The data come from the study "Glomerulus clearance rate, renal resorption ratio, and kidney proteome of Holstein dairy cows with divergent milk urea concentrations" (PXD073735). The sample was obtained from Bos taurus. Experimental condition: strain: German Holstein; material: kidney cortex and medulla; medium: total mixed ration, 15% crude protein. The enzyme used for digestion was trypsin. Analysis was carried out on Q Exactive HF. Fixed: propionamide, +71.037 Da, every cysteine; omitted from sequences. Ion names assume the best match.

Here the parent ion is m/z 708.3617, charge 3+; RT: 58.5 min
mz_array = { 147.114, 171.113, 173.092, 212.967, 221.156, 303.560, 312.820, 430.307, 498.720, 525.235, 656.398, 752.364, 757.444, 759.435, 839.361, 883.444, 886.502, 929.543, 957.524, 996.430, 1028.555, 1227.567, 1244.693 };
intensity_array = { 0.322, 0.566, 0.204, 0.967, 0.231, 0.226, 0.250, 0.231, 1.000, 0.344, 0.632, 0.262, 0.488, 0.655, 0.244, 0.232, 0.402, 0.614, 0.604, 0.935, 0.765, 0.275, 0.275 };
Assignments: 147.114 (y(1) +K); 430.307 (y(4) +AIV); 656.398 (y(6) +PE); 757.444 (y(7) +T); 886.502 (y(8) +E); 957.524 (y(9) +A); 1028.555 (y(10) +A); 525.235 (b(6)); 752.364 (b(8) +NI); 996.430 (b(10) +ED); 498.720 (b(10)^2); 171.113 (int VA)
Call: SSHGGVNIEDVAAETPEAIVK
Estimated confidence: 0.99
Monoisotopic mass: 2122.0542 Da; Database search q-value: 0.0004; Organism: Bos taurus; Specificity: one end was not made by the enzyme; Residues the ladder does not order: S1-V6, N7-I8, E9-D10, P16-E17, A18-V20